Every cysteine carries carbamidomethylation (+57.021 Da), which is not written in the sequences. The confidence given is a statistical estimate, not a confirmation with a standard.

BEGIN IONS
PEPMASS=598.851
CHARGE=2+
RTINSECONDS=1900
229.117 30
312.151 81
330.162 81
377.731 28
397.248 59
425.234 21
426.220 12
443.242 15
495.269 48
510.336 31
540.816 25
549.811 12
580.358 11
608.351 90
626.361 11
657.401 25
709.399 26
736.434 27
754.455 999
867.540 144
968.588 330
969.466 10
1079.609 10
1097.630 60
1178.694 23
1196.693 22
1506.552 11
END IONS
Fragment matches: 397.25 is y(3), 510.34 is y(4), 657.40 is y(5), 754.46 is y(6), 377.73 is y(6)(2+), 867.54 is y(7), 968.59 is y(8), 1097.63 is y(9), 229.12 is b(2), 330.16 is b(3), 443.24 is b(4), 1079.61 is y(9)-18, 312.15 is b(3)-18, 425.23 is b(4)-18, 1196.69 is p, 495.27 is internal PFLH, 608.35 is internal PFLHL
Proposed peptide: VETIPFLHLK
Posterior probability: 99%
Monoisotopic mass: 1195.6965 Da; Matched intensity: 92%; Cleavages seen: 7 of 9; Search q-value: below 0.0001; Precursor neutral mass: 1195.687 Da

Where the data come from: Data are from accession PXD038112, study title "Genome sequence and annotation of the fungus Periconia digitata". Material from Periconia digitata was analysed. Sample conditions: strain: Y3 (CNCM I-4278); material: mycelium. The proteins underwent trypsin digestion. Instrument | timsTOF Pro.